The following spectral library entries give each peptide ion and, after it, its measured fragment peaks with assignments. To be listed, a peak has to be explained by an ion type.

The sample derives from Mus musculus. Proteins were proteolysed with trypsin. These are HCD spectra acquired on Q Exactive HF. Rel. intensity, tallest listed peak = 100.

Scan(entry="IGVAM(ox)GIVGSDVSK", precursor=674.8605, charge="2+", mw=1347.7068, mz_array=np.array([129.102, 130.086, 143.118, 147.113, 171.113, 228.134, 234.145, 270.181, 276.103, 318.148, 333.213, 341.218, 346.183, 359.155, 375.169, 424.257, 481.279, 535.270, 592.294, 691.362, 861.468, 944.504, 1008.498, 1079.543]), intensity_array=np.array([75, 20, 18, 33, 37, 24, 33, 31, 12, 17, 14, 18, 100, 11, 11, 16, 12, 11, 50, 58, 51, 14, 17, 10]), annotation=["y(1)-H2O+", "y(1)-NH3+", "a(2)+", "y(1)+", "b(2)+", "GVA internal", "y(2)+", "b(3)+", "AM(ox)G internal", "VAM(ox) internal", "y(3)+", "b(4)+", "y(7)++", "VGSD internal", "GVAM(ox) internal", "b(5)-CH4SO+", "b(6)-CH4SO+", "y(5)+", "y(6)+", "y(7)+", "y(9)+", "y(10)-CH4SO+", "y(10)+", "y(11)+"])
P(correct): 0.99

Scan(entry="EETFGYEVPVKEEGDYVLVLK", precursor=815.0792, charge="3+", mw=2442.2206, mz_array=np.array([120.081, 129.102, 130.086, 136.076, 147.113, 169.134, 185.165, 193.097, 197.129, 201.123, 213.159, 221.093, 229.118, 231.097, 241.082, 259.092, 260.197, 293.112, 325.221, 342.129, 350.134, 359.264, 472.349, 489.199, 546.218, 646.858, 744.917, 906.521, 969.016, 1164.618, 1488.833]), intensity_array=np.array([100, 67, 22, 64, 28, 23, 13, 19, 20, 15, 12, 16, 12, 31, 21, 19, 28, 11, 11, 26, 17, 13, 12, 7, 11, 16, 29, 7, 13, 8, 12]), annotation=["imm(F)", "y(1)-H2O+", "y(1)-NH3+", "imm(Y)", "y(1)+", "VP-CO internal", "VL-CO internal", "GY-CO internal", "VP internal", "EV-CO internal", "VL internal", "GY internal", "EV internal", "a(2)+", "b(2)-H2O+", "b(2)+", "y(2)+", "YE internal", "PVK internal", "b(3)-H2O+", "GYE internal", "y(3)+", "y(4)+", "b(4)-H2O+", "b(5)-H2O+", "y(11)++", "y(13)++", "y(8)+", "y(17)++", "y(10)+", "y(13)+"])
P(correct): 0.99

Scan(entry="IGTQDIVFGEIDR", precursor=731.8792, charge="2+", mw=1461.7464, mz_array=np.array([120.081, 143.118, 171.113, 175.119, 254.149, 327.130, 345.141, 402.162, 403.229, 497.236, 589.296, 736.362, 835.430, 948.510, 1063.542]), intensity_array=np.array([100, 17, 21, 82, 14, 11, 16, 13, 12, 13, 35, 55, 72, 29, 38]), annotation=["imm(F)", "a(2)+", "b(2)+", "y(1)+", "b(3)-H2O+", "TQD-H2O internal", "TQD internal", "GTQD internal", "y(3)+", "b(5)-H2O+", "y(5)+", "y(6)+", "y(7)+", "y(8)+", "y(9)+"])
P(correct): 0.99

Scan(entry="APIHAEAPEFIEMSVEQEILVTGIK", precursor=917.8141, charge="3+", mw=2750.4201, mz_array=np.array([120.081, 129.102, 130.086, 147.113, 159.113, 187.108, 199.108, 201.124, 227.102, 233.164, 240.098, 243.134, 258.108, 260.197, 261.160, 317.218, 374.171, 390.204, 418.266, 419.240, 458.728, 490.278, 517.334, 532.264, 588.805, 619.320, 630.418, 653.328, 690.357, 743.502, 872.546, 983.579, 1000.604, 1063.521, 1111.641, 1129.646, 1176.604, 1228.718, 1305.648, 1315.746, 1446.782]), intensity_array=np.array([75, 15, 27, 39, 15, 7, 7, 10, 23, 13, 18, 28, 20, 11, 12, 45, 23, 8, 100, 9, 11, 11, 48, 66, 27, 38, 45, 31, 66, 33, 33, 15, 31, 83, 10, 63, 31, 18, 18, 24, 12]), annotation=["imm(F)", "y(1)-H2O+", "y(1)-NH3+", "y(1)+", "y(3)++", "SV internal", "PE-CO internal", "y(4)-NH3++", "PE internal", "FI-CO internal", "EQ-H2O internal", "IE internal", "EQ internal", "y(2)+", "FI internal", "y(3)+", "PEF internal", "EFI internal", "y(4)+", "b(4)+", "b(9)++", "b(5)+", "y(5)+", "b(10)++", "b(11)++", "b(6)+", "y(6)+", "b(12)++", "b(7)+", "y(7)+", "y(8)+", "y(9)-NH3+", "y(9)+", "b(10)+", "y(10)-H2O+", "y(10)+", "b(11)+", "y(11)+", "b(12)+", "y(12)+", "y(13)+"])
P(correct): 0.99

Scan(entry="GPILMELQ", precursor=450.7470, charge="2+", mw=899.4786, mz_array=np.array([127.087, 130.050, 147.076, 155.082, 240.170, 242.150, 243.133, 260.161, 268.166, 324.227, 353.255, 374.175, 381.251, 512.291, 641.331]), intensity_array=np.array([26, 91, 100, 31, 15, 7, 10, 26, 26, 4, 11, 11, 9, 5, 4]), annotation=["a(2)+", "y(1)-NH3+", "y(1)+", "b(2)+", "a(3)+", "y(2)-H2O+", "y(2)-NH3+", "y(2)+", "b(3)+", "PIL internal", "a(4)+", "LME internal", "b(4)+", "b(5)+", "b(6)+"])
P(correct): 0.99

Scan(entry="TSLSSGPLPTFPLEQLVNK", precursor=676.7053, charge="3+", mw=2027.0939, mz_array=np.array([120.081, 129.103, 130.086, 147.113, 155.081, 161.092, 171.076, 171.112, 173.128, 181.097, 183.149, 189.087, 199.108, 201.124, 211.144, 242.114, 244.129, 245.129, 258.109, 261.156, 284.161, 327.203, 340.186, 360.225, 371.193, 468.246, 470.777, 473.308, 515.248, 533.258, 544.310, 581.330, 584.340, 601.374, 643.359, 725.379, 730.410, 743.391, 843.491, 923.485, 940.547, 1087.620, 1188.670, 1267.705, 1285.720]), intensity_array=np.array([100, 16, 6, 10, 6, 16, 4, 14, 7, 27, 32, 15, 15, 8, 24, 7, 6, 5, 4, 26, 13, 6, 15, 10, 10, 15, 34, 8, 7, 4, 7, 18, 5, 10, 7, 8, 18, 6, 16, 12, 58, 9, 6, 4, 8]), annotation=["imm(F)", "y(1)-H2O+", "y(1)-NH3+", "y(1)+", "GP internal", "a(2)+", "b(2)-H2O+", "PT-CO internal", "SL-CO internal", "PT-H2O internal", "PL-CO internal", "b(2)+", "PT internal", "SL internal", "PL internal", "SGP internal", "y(2)-NH3+", "FP internal", "EQ internal", "y(2)+", "b(3)-H2O+", "LVN internal", "PLE internal", "y(3)+", "b(4)-H2O+", "PLEQ internal", "y(8)++", "y(4)+", "b(6)-H2O+", "b(6)+", "y(9)++", "PLEQL internal", "y(5)-NH3+", "y(5)+", "y(11)++", "b(8)-H2O+", "y(6)+", "b(8)+", "y(7)+", "b(10)-H2O+", "y(8)+", "y(9)+", "y(10)+", "y(11)-H2O+", "y(11)+"])
P(correct): 0.99